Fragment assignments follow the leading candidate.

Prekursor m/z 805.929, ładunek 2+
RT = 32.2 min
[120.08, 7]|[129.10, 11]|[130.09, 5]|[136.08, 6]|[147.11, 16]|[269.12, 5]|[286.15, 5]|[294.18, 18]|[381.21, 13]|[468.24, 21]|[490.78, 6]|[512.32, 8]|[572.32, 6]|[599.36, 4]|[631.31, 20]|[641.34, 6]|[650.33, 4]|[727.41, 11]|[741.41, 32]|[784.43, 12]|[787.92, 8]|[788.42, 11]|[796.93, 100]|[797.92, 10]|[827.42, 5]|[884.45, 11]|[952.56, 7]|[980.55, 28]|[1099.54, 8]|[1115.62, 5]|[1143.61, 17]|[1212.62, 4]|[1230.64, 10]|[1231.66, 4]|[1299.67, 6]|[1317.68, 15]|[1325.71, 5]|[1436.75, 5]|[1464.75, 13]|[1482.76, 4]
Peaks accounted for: 147.11 y1 | 294.18 y2 | 381.21 y3 | 468.24 y4 | 631.31 y5 | 827.42 y7 | 884.45 y8 | 1099.54 y10 | 1212.62 y11 | 1325.71 y12 | 741.41 y13^2+ | 286.15 b2 | 512.32 b4 | 727.41 b6 | 784.43 b7 | 980.55 b9 | 490.78 b9^2+ | 1143.61 b10 | 572.32 b10^2+ | 1230.64 b11 | 1317.68 b12 | 1464.75 b13 | 129.10 y1-H2O | 130.09 y1-NH3 | 269.12 b2-NH3 | 1299.67 b12-H2O | 650.33 b12-H2O^2+ | 952.56 a9 | 1115.62 a10 | 1436.75 a13 | 796.93 precursor-H2O^2+ | 120.08 Imm-F | 136.08 Imm-Y
Best candidate: ERILSQGPVYSSFK
Chance of being right: 99%
Modifications: none; Calculated monoisotopic mass: 1609.8464 Da; Share of listed intensity explained: 91%; Backbone bonds with an ion: 11 of 13; Neutral mass: 1609.843 Da; Order not fixed by the main ion series: S5-Q6, P8-V9

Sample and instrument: The sample: run type: standard. Fragmentation type: HCD. The sample consists of synthetic peptides.